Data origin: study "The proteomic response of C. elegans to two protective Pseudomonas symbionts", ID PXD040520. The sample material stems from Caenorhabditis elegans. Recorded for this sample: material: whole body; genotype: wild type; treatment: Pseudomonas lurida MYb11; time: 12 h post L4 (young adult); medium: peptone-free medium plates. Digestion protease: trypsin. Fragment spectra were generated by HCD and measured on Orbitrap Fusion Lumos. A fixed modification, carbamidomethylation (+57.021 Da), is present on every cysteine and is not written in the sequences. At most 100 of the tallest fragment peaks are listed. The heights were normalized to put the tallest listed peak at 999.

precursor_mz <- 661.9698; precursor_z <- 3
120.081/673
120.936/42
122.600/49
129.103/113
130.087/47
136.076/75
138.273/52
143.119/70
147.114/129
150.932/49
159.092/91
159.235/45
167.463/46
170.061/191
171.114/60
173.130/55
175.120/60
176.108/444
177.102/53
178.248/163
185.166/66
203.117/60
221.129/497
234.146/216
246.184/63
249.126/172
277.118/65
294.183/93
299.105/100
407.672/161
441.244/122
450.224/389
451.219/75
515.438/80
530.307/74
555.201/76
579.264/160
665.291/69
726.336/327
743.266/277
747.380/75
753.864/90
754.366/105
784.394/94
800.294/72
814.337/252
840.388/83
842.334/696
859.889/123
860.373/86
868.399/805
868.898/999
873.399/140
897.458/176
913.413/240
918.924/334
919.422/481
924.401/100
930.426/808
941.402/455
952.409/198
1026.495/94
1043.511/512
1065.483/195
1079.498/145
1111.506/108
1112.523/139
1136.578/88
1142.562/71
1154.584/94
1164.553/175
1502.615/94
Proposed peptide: FTGGDENVVIGFFESESK, carrying a sodium ion in place of a proton (+21.982 Da) at an undetermined site (0.90)
Source protein: Protein disulfide-isomerase (pdi-3, G5ED07); Residues: 143-160; Species: Caenorhabditis elegans
Fragment assignments: 120.081 (immonium F) | 129.103 (y1-18) | 130.087 (y1-17) | 143.119 (internal-IG-28) | 147.114 (y1) | 171.114 (internal-IG) | 221.129 (a2) | 234.146 (y2) | 249.126 (b2) | 277.118 (internal-FE) | 450.224 (y4) | 579.264 (y5) | 726.336 (y6) | 743.266 (b7) | 753.864 (y13(2+)) | 754.366 (y13(2+) iso1) | 814.337 (a8) | 842.334 (b8) | 859.889 (y16-17(2+)) | 868.399 (y16(2+)) | 868.898 (y16(2+) iso1) | 873.399 (y7) | 913.413 (a9) | 918.924 (y17(2+)) | 919.422 (y17(2+) iso1) | 930.426 (y8) | 941.402 (b9) | 1026.495 (y9-17) | 1043.511 (y9) | 1111.506 (b11)